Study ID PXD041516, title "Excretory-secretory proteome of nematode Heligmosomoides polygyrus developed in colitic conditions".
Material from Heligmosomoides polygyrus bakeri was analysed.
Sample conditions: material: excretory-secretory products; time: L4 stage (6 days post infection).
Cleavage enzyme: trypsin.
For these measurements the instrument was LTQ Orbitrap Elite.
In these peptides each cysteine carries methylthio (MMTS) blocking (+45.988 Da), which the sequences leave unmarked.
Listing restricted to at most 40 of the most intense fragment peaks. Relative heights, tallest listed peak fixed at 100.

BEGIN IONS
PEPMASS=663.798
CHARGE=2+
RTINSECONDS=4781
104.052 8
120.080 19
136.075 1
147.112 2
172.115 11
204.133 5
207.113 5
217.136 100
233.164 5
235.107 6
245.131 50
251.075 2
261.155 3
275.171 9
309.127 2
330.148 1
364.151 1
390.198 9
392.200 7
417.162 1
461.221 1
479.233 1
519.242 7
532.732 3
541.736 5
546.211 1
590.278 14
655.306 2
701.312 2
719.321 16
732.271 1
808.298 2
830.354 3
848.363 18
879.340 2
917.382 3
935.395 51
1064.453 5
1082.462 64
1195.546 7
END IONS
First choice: MLFSQ(deam)EAEDAGK
Est. probability: 0.99
Mods: deamidation on Q5 | Bonds covered: 11 of 11 | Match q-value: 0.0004 | Neutral mass: 1325.581 Da
Peak labels:
* 147.112 = y1
* 204.133 = y2
* 275.171 = y3
* 390.198 = y4
* 519.242 = y5
* 590.278 = y6
* 719.321 = y7
* 848.363 = y8
* 935.395 = y9
* 1082.462 = y10
* 541.736 = y10 2+
* 1195.546 = y11
* 245.131 = b2
* 392.200 = b3
* 479.233 = b4
* 701.312 = y7-H2O
* 830.354 = y8-H2O
* 917.382 = y9-H2O
* 1064.453 = y10-H2O
* 532.732 = y10-H2O 2+
* 461.221 = b4-H2O
* 217.136 = a2
* 207.113 = int(FS-CO)
* 235.107 = int(FS)
* 364.151 = int(FSQ(deam))
* 417.162 = int(SQ(deam)EA)
* 104.052 = imm. M
* 120.080 = imm. F